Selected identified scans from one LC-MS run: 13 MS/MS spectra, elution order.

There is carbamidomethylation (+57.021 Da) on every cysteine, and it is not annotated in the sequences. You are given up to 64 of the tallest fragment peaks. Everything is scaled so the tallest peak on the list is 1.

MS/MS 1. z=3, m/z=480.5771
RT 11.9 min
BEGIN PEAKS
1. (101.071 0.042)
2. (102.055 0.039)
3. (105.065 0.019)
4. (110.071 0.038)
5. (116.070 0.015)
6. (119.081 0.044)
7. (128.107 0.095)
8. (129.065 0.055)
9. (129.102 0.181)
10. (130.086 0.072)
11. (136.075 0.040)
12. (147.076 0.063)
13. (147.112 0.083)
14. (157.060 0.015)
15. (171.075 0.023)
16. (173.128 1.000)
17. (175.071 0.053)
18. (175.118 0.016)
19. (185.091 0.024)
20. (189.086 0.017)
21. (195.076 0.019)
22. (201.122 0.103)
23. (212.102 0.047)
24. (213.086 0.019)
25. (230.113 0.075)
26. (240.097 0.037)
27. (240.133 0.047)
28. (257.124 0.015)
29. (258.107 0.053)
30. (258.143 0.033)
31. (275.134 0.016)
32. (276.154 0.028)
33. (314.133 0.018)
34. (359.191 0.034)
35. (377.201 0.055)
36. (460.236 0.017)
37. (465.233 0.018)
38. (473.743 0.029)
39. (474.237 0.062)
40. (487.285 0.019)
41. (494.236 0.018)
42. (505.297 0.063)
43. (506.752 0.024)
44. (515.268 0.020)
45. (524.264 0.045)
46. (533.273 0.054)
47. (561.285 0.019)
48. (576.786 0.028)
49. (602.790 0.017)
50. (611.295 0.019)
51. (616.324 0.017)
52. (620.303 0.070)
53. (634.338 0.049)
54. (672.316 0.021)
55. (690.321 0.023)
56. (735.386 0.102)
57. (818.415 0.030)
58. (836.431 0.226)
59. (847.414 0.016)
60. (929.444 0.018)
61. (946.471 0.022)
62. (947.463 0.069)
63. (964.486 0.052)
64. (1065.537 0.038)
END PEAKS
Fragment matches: 101.071 immonium Q, 102.055 immonium E, 129.102 y1-H2O, 130.086 y1-NH3, 147.076 SS-CO internal, 147.112 y1, 157.060 SS-H2O internal, 171.075 ST-H2O internal, 173.128 a2, 175.071 SS internal, 189.086 ST internal, 201.122 b2, 212.102 TQ-H2O internal, 230.113 TQ internal, 258.143 y2-H2O, 276.154 y2, 359.191 y3-H2O, 377.201 y3, 460.236 TTEK internal, 473.743 y8-H2O²⁺, 474.237 y8-NH3²⁺, 487.285 y4-H2O, 505.297 y4, 524.264 y9-H2O²⁺, 533.273 y9²⁺, 576.786 y10²⁺, 611.295 y11-H2O²⁺, 616.324 y5-H2O, 620.303 y11²⁺, 634.338 y5, 735.386 y6, 818.415 y7-H2O, 836.431 y7, 946.471 y8-H2O, 947.463 y8-NH3, 964.486 y8, 1065.537 y9
Top candidate: SISSTQTTEKTEK
Match probability: 99%
Backbone bonds with an ion: 11 of 12

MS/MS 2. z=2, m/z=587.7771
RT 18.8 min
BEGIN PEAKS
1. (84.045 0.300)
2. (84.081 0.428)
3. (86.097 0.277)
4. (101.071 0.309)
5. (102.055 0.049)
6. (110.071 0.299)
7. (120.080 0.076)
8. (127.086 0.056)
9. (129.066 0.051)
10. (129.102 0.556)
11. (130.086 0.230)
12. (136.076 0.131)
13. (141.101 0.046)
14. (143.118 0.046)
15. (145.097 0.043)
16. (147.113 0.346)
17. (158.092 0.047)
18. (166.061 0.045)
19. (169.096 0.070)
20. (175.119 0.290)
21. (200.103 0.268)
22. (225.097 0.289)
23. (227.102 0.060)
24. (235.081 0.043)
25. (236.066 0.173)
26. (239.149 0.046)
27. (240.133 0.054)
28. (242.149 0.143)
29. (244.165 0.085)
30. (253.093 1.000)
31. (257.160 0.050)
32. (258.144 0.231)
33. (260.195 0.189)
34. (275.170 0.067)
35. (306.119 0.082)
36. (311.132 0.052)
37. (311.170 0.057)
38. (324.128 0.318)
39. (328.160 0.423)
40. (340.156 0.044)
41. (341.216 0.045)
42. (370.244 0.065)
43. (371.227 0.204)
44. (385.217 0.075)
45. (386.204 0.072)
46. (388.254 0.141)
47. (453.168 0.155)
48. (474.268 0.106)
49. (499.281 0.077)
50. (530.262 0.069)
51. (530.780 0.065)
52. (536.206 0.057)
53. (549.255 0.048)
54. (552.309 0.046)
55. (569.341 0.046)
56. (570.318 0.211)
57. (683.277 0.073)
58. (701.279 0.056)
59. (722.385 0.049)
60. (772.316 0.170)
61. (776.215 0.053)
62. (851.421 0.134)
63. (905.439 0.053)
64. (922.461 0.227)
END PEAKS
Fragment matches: 84.045 immonium E-H2O, 84.081 immonium K-NH3, 101.071 immonium Q, 102.055 immonium E, 110.071 immonium H, 120.080 immonium F, 129.102 y1-H2O, 130.086 y1-NH3, 147.113 y1, 200.103 AQ internal, 225.097 a2, 235.081 b2-H2O, 253.093 b2, 257.160 y2-H2O, 258.144 y2-NH3, 275.170 y2, 306.119 b3-H2O, 311.170 y5²⁺, 324.128 b3, 328.160 AQQ internal, 385.217 y3-H2O, 386.204 y3-NH3, 453.168 b4, 474.268 y4, 530.262 y9²⁺, 536.206 b5-H2O, 683.277 b6-H2O, 701.279 b6, 722.385 y6, 772.316 b7, 851.421 y7, 905.439 y8-NH3, 922.461 y8
Top candidate: DHAETFAQQK
Match probability: 99%
Backbone bonds with an ion: 9 of 9
Species: Mytilus edulis

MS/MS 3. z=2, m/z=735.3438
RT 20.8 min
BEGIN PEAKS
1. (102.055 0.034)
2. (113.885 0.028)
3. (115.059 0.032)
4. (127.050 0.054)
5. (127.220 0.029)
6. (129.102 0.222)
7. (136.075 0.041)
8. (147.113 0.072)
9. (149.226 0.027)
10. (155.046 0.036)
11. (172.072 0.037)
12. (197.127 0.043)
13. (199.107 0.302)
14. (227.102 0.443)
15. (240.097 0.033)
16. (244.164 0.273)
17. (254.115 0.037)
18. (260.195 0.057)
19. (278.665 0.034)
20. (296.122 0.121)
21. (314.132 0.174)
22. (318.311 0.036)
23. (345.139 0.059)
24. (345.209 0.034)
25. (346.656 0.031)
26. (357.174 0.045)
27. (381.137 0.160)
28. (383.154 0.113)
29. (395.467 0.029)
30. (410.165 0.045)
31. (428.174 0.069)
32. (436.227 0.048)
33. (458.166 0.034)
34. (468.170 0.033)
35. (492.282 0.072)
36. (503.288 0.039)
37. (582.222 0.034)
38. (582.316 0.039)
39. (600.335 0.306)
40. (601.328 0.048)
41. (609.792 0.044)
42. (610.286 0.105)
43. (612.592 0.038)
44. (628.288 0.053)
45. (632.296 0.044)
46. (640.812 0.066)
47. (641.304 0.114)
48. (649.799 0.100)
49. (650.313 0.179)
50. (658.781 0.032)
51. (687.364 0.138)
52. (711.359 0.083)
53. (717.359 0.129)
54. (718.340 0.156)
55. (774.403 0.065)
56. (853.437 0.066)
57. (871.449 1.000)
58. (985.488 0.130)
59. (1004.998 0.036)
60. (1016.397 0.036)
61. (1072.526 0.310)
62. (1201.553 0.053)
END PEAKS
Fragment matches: 102.055 immonium E, 129.102 y1-H2O, 147.113 y1, 155.046 b2-NH3, 172.072 b2, 199.107 PT internal, 227.102 PE internal, 244.164 y2, 296.122 PES-H2O internal, 314.132 PES internal, 345.209 y3, 357.174 PTGT internal, 381.137 b4-NH3, 428.174 NPES internal, 436.227 y9²⁺, 468.170 b5-NH3, 503.288 y5, 582.222 b6-NH3, 582.316 y6-H2O, 600.335 y6, 640.812 y13-H2O²⁺, 641.304 y13-NH3²⁺, 687.364 y7, 774.403 y8, 853.437 y9-H2O, 871.449 y9, 985.488 y10, 1072.526 y11, 1201.553 y12
Top candidate: GNPESNPSSPTGTPK
Match probability: 99%
Backbone bonds with an ion: 12 of 14
Species: Mytilus edulis

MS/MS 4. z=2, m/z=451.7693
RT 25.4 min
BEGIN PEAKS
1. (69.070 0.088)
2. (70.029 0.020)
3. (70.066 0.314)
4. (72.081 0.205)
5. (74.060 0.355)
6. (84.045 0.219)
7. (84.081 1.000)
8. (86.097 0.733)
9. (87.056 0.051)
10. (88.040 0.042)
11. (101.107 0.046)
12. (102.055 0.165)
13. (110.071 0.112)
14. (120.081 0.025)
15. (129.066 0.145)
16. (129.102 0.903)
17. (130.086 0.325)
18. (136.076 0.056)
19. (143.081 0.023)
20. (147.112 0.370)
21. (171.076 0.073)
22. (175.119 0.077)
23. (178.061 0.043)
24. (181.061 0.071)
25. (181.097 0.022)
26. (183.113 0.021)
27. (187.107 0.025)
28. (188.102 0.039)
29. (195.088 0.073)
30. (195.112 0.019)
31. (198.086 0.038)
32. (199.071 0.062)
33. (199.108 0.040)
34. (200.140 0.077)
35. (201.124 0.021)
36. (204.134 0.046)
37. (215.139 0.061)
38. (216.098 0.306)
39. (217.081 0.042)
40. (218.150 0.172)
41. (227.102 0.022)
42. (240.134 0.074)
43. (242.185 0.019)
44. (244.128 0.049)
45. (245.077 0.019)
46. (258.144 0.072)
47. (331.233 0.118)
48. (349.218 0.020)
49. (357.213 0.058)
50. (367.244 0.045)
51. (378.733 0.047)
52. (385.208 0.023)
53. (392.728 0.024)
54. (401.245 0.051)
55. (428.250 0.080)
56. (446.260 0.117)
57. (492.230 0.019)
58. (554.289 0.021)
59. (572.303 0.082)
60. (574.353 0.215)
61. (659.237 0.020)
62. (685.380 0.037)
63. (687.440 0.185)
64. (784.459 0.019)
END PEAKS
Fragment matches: 74.060 a1, 84.081 immonium K-NH3, 86.097 immonium L/I, 87.056 immonium N, 88.040 immonium D, 101.107 immonium K, 129.102 y1-H2O, 130.086 y1-NH3, 147.112 y1, 188.102 a2, 198.086 b2-H2O, 199.071 b2-NH3, 200.140 y2-H2O, 201.124 y2-NH3, 216.098 b2, 218.150 y2, 242.185 LK internal, 244.128 KD internal, 331.233 y3, 357.213 LKD internal, 392.728 y7-NH3²⁺, 401.245 y7²⁺, 428.250 y4-H2O, 446.260 y4, 554.289 b5-H2O, 572.303 b5, 574.353 y5, 685.380 b6, 687.440 y6, 784.459 y7-NH3
Top candidate: TNLKDIAK
Match probability: 99%
Backbone bonds with an ion: 7 of 7

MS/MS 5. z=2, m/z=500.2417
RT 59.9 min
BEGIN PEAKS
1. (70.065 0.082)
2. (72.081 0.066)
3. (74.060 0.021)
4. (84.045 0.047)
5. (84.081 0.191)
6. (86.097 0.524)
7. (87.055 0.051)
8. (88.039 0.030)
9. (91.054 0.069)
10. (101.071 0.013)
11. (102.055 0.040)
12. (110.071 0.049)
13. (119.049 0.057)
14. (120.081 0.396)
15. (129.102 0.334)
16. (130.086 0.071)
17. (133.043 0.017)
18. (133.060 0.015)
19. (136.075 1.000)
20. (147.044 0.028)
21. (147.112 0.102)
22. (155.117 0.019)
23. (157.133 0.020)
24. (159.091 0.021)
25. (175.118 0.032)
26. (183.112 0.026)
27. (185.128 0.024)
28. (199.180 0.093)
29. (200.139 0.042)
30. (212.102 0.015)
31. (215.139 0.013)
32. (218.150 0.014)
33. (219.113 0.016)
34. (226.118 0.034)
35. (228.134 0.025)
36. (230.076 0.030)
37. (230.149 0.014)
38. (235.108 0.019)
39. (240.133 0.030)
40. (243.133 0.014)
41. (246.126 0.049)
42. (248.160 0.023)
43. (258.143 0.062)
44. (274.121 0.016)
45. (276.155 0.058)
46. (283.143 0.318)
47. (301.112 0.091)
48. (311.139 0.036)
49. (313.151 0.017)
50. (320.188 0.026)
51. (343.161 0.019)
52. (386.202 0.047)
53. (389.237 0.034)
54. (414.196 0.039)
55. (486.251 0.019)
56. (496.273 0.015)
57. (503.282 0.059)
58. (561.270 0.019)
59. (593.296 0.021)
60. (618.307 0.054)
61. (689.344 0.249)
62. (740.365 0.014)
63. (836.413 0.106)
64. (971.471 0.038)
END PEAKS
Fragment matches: 84.045 immonium E-H2O, 84.081 immonium K-NH3, 86.097 immonium L/I, 87.055 immonium N, 88.039 immonium D, 102.055 immonium E, 120.081 immonium F, 129.102 y1-H2O, 130.086 y1-NH3, 136.075 immonium Y, 147.112 y1, 200.139 NL-CO internal, 215.139 LE-CO internal, 219.113 FA internal, 228.134 NL internal, 230.076 DN internal, 243.133 LE internal, 258.143 y2-H2O, 276.155 y2, 283.143 a2, 301.112 ADN internal, 311.139 b2, 343.161 DNL internal, 389.237 y3, 414.196 ADNL internal, 486.251 y4-NH3, 503.282 y4, 618.307 y5, 689.344 y6, 836.413 y7
Top candidate: YFADNLEK
Match probability: 99%
Backbone bonds with an ion: 7 of 7
Species: Mytilus edulis

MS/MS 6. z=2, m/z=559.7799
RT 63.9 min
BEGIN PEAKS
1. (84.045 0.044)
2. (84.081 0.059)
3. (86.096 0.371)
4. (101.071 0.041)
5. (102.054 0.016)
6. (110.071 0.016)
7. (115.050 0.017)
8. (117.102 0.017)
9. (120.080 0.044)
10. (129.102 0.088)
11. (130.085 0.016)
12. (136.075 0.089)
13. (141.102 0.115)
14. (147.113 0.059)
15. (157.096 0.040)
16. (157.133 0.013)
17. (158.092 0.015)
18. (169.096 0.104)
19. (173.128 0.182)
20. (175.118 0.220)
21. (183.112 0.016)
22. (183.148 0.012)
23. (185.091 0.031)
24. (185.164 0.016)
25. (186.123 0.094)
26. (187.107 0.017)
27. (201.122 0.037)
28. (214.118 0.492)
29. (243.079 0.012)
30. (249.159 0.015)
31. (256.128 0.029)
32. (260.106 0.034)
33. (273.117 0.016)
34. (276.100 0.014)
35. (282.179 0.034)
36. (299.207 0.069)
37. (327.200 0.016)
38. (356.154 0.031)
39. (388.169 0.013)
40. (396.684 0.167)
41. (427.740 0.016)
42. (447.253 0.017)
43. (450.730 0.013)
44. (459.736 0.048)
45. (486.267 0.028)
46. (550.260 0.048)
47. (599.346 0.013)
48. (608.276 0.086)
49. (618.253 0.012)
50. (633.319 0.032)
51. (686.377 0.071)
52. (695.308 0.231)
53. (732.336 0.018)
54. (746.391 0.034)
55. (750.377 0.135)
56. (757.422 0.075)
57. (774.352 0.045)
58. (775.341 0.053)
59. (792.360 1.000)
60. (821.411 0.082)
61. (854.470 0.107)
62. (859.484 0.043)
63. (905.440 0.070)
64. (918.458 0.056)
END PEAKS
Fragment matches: 86.096 immonium L/I, 115.050 b2, 120.080 immonium F, 129.102 GV-CO internal, 157.096 GV internal, 158.092 y1-NH3, 175.118 y1, 185.091 PS internal, 186.123 a3, 214.118 b3, 273.117 y2-NH3, 299.207 a4, 327.200 b4, 356.154 PSGN internal, 388.169 y7-NH3²⁺, 396.684 y7²⁺, 608.276 y5, 618.253 PSGNFD internal, 695.308 y6, 774.352 y7-H2O, 775.341 y7-NH3, 792.360 y7, 905.440 y8
Top candidate: GGVLPSGNFDR
Match probability: 90%
Backbone bonds with an ion: 6 of 10
Species: Mytilus edulis

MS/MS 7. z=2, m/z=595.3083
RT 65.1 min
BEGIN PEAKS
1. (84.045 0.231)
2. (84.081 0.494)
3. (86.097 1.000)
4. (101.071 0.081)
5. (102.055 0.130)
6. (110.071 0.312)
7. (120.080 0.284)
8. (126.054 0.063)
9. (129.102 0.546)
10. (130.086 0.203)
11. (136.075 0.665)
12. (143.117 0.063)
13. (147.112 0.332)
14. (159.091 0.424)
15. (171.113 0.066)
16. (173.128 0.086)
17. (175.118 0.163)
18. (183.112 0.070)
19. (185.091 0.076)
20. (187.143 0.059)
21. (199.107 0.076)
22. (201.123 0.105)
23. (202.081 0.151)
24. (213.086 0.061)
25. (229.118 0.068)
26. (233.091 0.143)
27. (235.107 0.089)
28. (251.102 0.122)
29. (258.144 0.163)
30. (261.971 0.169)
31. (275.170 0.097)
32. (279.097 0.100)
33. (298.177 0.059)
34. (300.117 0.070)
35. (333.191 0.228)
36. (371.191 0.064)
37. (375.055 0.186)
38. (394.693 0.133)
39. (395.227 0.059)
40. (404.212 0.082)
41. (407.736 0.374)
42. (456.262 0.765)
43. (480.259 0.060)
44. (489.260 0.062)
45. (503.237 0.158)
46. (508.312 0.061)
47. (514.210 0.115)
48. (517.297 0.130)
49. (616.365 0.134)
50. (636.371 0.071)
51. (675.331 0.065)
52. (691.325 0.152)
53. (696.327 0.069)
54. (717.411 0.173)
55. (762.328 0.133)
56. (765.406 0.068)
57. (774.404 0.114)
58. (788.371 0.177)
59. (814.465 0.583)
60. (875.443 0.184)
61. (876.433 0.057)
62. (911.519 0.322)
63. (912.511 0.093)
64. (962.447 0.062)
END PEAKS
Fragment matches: 84.045 immonium E-H2O, 84.081 immonium K-NH3, 86.097 immonium L/I, 101.071 immonium Q, 102.055 immonium E, 129.102 y1-H2O, 130.086 y1-NH3, 136.075 immonium Y, 147.112 y1, 171.113 PT-CO internal, 173.128 TV-CO internal, 183.112 TV-H2O internal, 185.091 DP-CO internal, 199.107 PT internal, 201.123 TV internal, 213.086 DP internal, 251.102 a2, 258.144 y2-H2O, 279.097 b2, 298.177 PTV internal, 371.191 LQE internal, 395.227 PPTV internal, 404.212 y3, 407.736 y7²⁺, 456.262 y8²⁺, 508.312 PPTVL internal, 517.297 y4, 616.365 y5, 636.371 PPTVLQ internal, 717.411 y6, 814.465 y7, 911.519 y8
Top candidate: YDPPTVLQEK
Match probability: 99%
Backbone bonds with an ion: 7 of 9
Species: Mytilus edulis

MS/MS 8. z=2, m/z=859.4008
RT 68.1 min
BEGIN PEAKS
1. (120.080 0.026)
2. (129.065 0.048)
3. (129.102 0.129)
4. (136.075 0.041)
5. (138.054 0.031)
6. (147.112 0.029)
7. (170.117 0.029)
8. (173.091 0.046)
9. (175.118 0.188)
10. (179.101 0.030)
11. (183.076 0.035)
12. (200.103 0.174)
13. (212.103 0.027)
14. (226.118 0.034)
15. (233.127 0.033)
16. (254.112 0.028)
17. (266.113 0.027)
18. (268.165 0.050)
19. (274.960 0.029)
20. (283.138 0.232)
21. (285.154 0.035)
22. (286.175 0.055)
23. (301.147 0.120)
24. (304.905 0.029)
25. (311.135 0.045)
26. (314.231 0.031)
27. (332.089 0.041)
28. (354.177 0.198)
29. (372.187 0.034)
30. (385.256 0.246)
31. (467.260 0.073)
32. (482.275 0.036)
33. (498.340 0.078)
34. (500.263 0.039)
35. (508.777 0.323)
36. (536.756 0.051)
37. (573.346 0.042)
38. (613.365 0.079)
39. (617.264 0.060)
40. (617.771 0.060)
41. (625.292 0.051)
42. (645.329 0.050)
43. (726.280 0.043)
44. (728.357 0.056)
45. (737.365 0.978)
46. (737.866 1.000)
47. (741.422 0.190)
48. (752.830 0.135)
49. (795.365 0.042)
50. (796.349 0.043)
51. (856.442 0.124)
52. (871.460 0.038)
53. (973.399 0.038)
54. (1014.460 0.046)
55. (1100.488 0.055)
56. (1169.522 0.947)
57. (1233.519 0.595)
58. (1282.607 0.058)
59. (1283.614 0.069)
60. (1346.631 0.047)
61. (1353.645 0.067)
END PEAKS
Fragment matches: 120.080 immonium F, 136.075 immonium Y, 175.118 y1, 183.076 b2-NH3, 200.103 b2, 268.165 TAL-H2O internal, 283.138 b3-H2O, 286.175 TAL internal, 301.147 b3, 354.177 b4-H2O, 372.187 b4, 467.260 b5-H2O, 617.264 y10²⁺, 617.771 y10²⁺ 13C, 625.292 y5, 728.357 b7-NH3, 973.399 y8, 1169.522 y10-CH4SO, 1233.519 y10, 1282.607 y11-CH4SO, 1283.614 y11-CH4SO 13C, 1353.645 y12-CH4SO
Top candidate: AQTALPYSM(ox)NSEFSR
Match probability: 90%
Backbone bonds with an ion: 7 of 14

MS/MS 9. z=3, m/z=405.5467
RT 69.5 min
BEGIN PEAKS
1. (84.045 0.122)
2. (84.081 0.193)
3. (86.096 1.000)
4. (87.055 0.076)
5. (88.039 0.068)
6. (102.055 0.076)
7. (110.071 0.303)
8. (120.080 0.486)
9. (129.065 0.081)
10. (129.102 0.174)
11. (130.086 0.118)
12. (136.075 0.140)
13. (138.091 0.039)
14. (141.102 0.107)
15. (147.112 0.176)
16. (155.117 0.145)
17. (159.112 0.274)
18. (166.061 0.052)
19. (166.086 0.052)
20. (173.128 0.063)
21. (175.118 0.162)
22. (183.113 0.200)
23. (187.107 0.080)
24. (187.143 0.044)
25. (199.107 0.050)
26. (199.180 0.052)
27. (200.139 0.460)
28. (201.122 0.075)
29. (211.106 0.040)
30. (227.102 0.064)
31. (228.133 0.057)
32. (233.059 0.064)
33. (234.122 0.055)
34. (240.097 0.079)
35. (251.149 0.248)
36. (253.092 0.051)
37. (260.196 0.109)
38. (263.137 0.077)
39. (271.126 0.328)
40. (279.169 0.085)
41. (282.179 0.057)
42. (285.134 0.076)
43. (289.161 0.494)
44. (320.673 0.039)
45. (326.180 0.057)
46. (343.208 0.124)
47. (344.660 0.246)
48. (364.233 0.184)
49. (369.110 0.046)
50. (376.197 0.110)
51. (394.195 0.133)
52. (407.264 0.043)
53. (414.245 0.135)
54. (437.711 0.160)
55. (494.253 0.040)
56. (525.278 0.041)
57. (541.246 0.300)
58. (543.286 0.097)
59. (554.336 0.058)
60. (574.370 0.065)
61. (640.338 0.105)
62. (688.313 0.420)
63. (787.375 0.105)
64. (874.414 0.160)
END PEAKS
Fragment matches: 86.096 immonium L/I, 87.055 a1, 88.039 immonium D, 110.071 immonium H, 120.080 immonium F, 159.112 SV-CO internal, 173.128 IS-CO internal, 175.118 y1, 183.113 IS-H2O internal, 187.107 SV internal, 200.139 a2, 201.122 IS internal, 211.106 b2-NH3, 228.133 b2, 253.092 HD internal, 271.126 y4²⁺, 285.134 FH internal, 289.161 y2, 344.660 y5²⁺, 394.195 y6²⁺, 437.711 y7²⁺, 494.253 y8²⁺, 541.246 y4, 688.313 y5, 787.375 y6, 874.414 y7
Top candidate: NLISVFHDNR
Match probability: 99%
Backbone bonds with an ion: 7 of 9
Species: Mytilus edulis

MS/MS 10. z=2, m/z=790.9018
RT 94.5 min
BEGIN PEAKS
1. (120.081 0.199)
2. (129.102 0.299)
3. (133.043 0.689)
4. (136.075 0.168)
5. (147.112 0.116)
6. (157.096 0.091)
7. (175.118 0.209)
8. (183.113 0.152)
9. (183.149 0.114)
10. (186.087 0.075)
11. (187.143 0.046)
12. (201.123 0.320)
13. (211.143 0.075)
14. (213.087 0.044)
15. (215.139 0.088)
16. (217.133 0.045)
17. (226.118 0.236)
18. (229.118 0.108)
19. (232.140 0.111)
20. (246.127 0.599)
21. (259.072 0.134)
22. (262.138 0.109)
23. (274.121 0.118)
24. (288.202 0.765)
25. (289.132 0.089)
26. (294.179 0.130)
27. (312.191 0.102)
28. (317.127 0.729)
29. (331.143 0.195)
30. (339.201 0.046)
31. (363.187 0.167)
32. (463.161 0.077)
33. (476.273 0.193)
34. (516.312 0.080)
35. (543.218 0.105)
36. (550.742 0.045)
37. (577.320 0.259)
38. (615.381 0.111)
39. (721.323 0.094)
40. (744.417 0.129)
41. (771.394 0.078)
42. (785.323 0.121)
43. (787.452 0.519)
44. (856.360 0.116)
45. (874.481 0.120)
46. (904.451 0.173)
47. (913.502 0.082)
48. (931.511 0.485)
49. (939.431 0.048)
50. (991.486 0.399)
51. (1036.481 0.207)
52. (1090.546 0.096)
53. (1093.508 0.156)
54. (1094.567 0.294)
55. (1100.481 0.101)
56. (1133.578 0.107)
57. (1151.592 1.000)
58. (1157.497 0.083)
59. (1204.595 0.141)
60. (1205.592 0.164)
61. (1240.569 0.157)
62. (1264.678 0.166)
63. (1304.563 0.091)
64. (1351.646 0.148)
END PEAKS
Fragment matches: 129.102 a2, 133.043 immonium C(cam), 136.075 immonium Y, 147.112 y1, 157.096 b2, 262.138 y2, 289.132 a3, 294.179 PLT-H2O internal, 312.191 PLT internal, 317.127 b3, 331.143 CIG internal, 363.187 y3, 476.273 y4, 577.320 y5, 787.452 y7, 874.481 y8, 913.502 y9-H2O, 931.511 y9, 1094.567 y10, 1133.578 y11-H2O, 1151.592 y11, 1264.678 y12
Top candidate: GVCIGYGSPLTLTDK
Match probability: 99%
Backbone bonds with an ion: 12 of 14
Species: Mytilus edulis

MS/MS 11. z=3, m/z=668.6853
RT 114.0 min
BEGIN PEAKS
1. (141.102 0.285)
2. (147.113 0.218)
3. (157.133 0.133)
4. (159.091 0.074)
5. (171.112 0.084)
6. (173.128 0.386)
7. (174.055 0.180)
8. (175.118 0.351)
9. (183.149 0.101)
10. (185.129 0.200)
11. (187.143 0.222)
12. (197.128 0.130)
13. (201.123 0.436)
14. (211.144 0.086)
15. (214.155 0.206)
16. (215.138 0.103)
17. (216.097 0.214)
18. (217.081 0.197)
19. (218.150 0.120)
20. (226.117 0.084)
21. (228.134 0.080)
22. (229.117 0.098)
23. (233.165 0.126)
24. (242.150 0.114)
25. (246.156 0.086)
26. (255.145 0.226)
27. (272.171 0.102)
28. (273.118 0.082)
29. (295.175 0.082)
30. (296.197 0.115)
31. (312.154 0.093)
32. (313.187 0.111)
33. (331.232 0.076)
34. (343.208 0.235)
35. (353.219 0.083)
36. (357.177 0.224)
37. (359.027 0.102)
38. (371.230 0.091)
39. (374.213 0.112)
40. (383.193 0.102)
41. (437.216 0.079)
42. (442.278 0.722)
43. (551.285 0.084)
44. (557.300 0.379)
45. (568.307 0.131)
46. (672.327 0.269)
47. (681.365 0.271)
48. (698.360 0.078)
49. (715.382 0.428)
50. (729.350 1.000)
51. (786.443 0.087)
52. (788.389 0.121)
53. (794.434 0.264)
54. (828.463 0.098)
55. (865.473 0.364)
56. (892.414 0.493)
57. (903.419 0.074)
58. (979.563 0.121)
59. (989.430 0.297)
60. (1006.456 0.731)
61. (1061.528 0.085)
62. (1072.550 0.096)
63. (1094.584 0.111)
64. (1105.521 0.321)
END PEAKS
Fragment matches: 171.112 GI internal, 173.128 a2, 175.118 y1, 187.143 TL-CO internal, 197.128 TL-H2O internal, 201.123 b2, 215.138 TL internal, 216.097 NT internal, 228.134 LN internal, 255.145 y2-NH3, 272.171 y2, 273.118 NTG internal, 343.208 y3, 371.230 TGIV internal, 383.193 DVAP internal, 442.278 y4, 557.300 y5, 568.307 b6-H2O, 672.327 y6, 729.350 y7, 786.443 b8, 892.414 y8, 989.430 y9-NH3, 1006.456 y9, 1105.521 y10
Top candidate: SLNTGIVTLVNYGDDVAPR
Match probability: 99%
Backbone bonds with an ion: 12 of 18
Species: Mytilus edulis

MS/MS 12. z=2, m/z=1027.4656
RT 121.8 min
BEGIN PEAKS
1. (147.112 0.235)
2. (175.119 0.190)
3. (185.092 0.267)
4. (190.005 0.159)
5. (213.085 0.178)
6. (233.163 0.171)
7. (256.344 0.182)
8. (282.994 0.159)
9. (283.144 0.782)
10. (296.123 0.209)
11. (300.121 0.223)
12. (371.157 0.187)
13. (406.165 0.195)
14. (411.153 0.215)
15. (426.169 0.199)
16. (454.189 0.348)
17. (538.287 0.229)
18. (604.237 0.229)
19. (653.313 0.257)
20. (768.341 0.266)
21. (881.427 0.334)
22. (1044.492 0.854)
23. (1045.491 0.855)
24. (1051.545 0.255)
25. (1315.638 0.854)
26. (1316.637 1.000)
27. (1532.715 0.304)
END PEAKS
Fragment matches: 147.112 y1, 185.092 PS internal, 213.085 DP internal, 283.144 a2, 300.121 DPS internal, 371.157 PSEG internal, 426.169 b3, 538.287 y4, 653.313 y5, 768.341 y6, 881.427 y7, 1044.492 y8, 1045.491 y8 13C, 1315.638 y11, 1316.637 y11 13C
Top candidate: FYDPSEGTIYLDDYDLK
Match probability: 99%
Backbone bonds with an ion: 8 of 16
Species: Mytilus edulis

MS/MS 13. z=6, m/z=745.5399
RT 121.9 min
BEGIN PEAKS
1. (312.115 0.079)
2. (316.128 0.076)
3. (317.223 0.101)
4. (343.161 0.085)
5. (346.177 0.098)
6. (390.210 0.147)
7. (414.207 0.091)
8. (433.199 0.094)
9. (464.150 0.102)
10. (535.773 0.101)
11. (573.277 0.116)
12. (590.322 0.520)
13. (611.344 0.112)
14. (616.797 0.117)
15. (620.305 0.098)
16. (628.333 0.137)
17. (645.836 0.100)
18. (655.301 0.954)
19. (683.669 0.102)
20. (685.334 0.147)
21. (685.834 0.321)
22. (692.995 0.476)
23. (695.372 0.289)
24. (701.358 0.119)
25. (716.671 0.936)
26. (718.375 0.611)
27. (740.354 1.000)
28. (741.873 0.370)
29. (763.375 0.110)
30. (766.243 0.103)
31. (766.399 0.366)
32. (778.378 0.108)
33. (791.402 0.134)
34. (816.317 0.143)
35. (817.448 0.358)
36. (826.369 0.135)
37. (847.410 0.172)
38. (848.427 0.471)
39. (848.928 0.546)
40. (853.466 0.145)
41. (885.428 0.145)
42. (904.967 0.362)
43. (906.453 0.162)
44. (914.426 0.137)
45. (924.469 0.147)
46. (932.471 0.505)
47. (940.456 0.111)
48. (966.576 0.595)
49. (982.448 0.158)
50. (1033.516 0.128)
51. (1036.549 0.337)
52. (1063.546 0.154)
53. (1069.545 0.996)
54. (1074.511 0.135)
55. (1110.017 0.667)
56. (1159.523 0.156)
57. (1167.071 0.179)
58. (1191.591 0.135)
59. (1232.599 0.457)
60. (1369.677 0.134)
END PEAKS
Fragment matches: 343.161 DVQ internal, 390.210 y3, 590.322 y5, 616.797 y10²⁺, 655.301 b17³⁺, 685.334 y11²⁺, 692.995 b18³⁺, 701.358 y6-NH3, 716.671 b19³⁺, 718.375 y6, 740.354 b20³⁺, 741.873 y12²⁺, 791.402 y13²⁺, 816.317 b7, 817.448 y7, 848.427 y14²⁺, 848.928 y14²⁺ 13C, 904.967 y15²⁺, 932.471 y8, 982.448 b17²⁺, 1033.516 y17²⁺, 1069.545 y9, 1074.511 b19²⁺, 1110.017 b20²⁺, 1232.599 y10, 1369.677 y11
Top candidate: HEAFESDLAAHQDRVEQIAAIAQELNVLHYHDVQTVNTR
Match probability: 90%
Backbone bonds with an ion: 18 of 38
Species: Mytilus edulis

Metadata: organism=Mytilus edulis. Recorded for this sample: material: digestive gland mitochondria; extract: phosphoprotein enrichment; treatment: normoxic control. enzyme=trypsin. The spectra were recorded on Q Exactive.